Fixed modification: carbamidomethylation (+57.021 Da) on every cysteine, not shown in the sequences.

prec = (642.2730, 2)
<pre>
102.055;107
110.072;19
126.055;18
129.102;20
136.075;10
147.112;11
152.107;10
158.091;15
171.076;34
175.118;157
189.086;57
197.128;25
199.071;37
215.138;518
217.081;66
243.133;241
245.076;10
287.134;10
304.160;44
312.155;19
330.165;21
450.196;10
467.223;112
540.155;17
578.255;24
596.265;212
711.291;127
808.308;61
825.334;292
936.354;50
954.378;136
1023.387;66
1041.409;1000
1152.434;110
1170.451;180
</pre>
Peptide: LESENDEYER (0.99)
Chemical formula: C52H78N14O24 | Error: +0.1 ppm | Matched intensity: 93% | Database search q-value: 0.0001 | Protein match: Pre-mRNA-processing factor 6 (PRPF6, O94906) | Protein positions: 651-660
Identified fragments: 102.055 (imm E) | 136.075 (imm Y) | 158.091 (y1-NH3) | 175.118 (y1) | 189.086 (internal ES-CO) | 199.071 (internal ES-H2O) | 215.138 (a2) | 217.081 (internal ES) | 243.133 (b2) | 245.076 (internal DE) | 287.134 (y2-NH3) | 304.160 (y2) | 312.155 (b3-H2O) | 330.165 (b3) | 450.196 (y3-NH3) | 467.223 (y3) | 578.255 (y4-H2O) | 596.265 (y4) | 711.291 (y5) | 808.308 (y6-NH3) | 825.334 (y6) | 954.378 (y7) | 1041.409 (y8) | 1152.434 (y9-H2O) | 1170.451 (y9)

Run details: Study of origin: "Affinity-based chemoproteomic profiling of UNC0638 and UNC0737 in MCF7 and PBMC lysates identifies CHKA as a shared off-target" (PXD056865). Organism of origin: Homo sapiens. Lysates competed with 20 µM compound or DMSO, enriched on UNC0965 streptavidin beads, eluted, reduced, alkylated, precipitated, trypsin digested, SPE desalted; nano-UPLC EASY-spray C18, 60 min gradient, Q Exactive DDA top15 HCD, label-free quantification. Sample details: strain: peripheral blood mononuclear cells; material: whole cell lysate; extract: affinity pull-down on immobilised UNC0965 (biotinylated UNC0638). enzyme=trypsin. Source instrument: Q Exactive. Fragments with a clear isotope pattern were recalculated as singly charged ions.